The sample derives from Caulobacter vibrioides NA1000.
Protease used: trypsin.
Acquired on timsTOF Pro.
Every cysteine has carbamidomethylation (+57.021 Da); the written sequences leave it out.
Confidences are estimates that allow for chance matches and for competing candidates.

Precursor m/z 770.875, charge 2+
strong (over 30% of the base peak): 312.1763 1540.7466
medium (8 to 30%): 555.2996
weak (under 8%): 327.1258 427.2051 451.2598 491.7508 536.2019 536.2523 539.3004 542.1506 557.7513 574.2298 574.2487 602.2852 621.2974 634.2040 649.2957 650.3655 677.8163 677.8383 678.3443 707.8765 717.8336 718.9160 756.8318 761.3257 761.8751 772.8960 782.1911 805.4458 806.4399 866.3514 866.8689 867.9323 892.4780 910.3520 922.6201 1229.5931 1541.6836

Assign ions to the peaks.
312.1763,y2
427.2051,y3
555.2996,y4
805.4458,y6
892.4780,y7
677.8383,y11^2
536.2019,b5
649.2957,b6
1229.5931,b11
650.3655,y5-H2O
761.8751,parent-H2O^2
1540.7466,parent
678.3443,y11^2 iso1

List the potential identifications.
ADYDALSHIKDHR (very high)

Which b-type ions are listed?
b5, b6 and b11.